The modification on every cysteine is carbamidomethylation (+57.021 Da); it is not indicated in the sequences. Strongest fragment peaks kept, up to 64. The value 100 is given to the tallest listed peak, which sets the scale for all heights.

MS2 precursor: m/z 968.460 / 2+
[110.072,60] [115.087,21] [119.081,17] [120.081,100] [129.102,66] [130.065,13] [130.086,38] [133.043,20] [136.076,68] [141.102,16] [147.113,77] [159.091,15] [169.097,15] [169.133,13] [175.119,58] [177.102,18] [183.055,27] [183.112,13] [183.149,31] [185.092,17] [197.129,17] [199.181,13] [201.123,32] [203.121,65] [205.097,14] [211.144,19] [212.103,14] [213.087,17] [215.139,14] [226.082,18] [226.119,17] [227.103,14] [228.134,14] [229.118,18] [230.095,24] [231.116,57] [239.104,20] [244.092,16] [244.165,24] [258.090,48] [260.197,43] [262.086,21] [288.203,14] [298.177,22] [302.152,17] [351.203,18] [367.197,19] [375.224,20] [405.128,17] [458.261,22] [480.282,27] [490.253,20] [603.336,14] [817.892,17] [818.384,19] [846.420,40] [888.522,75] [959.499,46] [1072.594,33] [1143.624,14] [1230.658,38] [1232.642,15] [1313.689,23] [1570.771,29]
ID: MVAPCM[Oxidation]SALLNELDDLK
Confidence: 98%
Lower-ranked matches: none in contention
PTMs: oxidation on M6
Formula: C81H138N20O28S3
Monoisotopic mass: 1934.9152 Da
Cleavages seen: 12 of 16
Precursor neutral mass: 1934.905 Da
Annotation:
m/z 147.11: y1
m/z 260.20: y2
m/z 375.22: y3
m/z 490.25: y4
m/z 603.34: y5
m/z 846.42: y7
m/z 959.50: y8
m/z 1072.59: y9
m/z 1143.62: y10
m/z 1230.66: y11
m/z 817.89: y14²⁺
m/z 231.12: b2
m/z 302.15: b3
m/z 129.10: y1-H2O
m/z 130.09: y1-NH3
m/z 1313.69: y12-CH4SO
m/z 1570.77: y14-CH4SO
m/z 203.12: a2
m/z 405.13: internal PCM[Oxidation]
m/z 133.04: immonium C(cam)

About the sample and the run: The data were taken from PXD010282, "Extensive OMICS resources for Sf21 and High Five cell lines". Species listed for the study: Spodoptera frugiperda and Trichoplusia ni. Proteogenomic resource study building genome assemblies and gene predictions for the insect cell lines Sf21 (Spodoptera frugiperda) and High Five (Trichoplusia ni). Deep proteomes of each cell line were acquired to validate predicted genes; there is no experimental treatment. The sample: strain: Sf21; material: cells; extract: tryptic peptides, high pH reversed-phase prefractionated; method: MaxQuant Andromeda peak list, HCD FTMS. Peptides were produced with trypsin as the protease. Processing: isotope clusters collapsed and converted to charge 1; other peaks left as measured.